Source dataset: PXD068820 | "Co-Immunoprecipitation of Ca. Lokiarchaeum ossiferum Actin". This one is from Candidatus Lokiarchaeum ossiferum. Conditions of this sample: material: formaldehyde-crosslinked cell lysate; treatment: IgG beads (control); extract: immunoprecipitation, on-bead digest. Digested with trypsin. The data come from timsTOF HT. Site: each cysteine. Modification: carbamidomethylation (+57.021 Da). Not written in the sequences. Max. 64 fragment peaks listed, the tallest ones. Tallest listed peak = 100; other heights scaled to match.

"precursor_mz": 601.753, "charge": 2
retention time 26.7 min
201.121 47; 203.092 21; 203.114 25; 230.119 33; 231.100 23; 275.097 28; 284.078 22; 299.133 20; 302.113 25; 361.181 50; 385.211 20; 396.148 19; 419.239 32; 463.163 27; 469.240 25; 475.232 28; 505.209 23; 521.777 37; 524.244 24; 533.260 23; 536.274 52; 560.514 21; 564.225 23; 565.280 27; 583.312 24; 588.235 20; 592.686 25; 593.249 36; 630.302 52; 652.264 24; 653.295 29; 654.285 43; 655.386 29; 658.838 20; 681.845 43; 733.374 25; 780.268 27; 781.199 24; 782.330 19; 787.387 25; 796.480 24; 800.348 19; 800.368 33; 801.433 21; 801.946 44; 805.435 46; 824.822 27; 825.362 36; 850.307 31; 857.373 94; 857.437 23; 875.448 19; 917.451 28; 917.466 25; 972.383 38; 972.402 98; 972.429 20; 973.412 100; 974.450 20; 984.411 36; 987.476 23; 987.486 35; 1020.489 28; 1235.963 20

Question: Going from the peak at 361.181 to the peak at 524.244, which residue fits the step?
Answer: Taking the difference yields 163.063, in agreement with tyrosine (Y), residue mass 163.063.

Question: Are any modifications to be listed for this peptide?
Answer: No modification to report.

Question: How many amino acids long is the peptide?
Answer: It contains 10 residues.

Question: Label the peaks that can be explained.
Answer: 973.412 is y8 M+1; 972.402 is y8; 857.373 is y7; 361.181 is y3; 653.295 is y5; 524.244 is y4; 231.100 is b2; 800.348 is y6

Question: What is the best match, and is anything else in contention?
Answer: TEDGFEYGER (confident, 99%)

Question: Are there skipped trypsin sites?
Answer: Missed sites: 0.

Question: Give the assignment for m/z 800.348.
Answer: The identity of the m/z 800.348 peak is y6: the last 6 residues (FEYGER), charge 1+.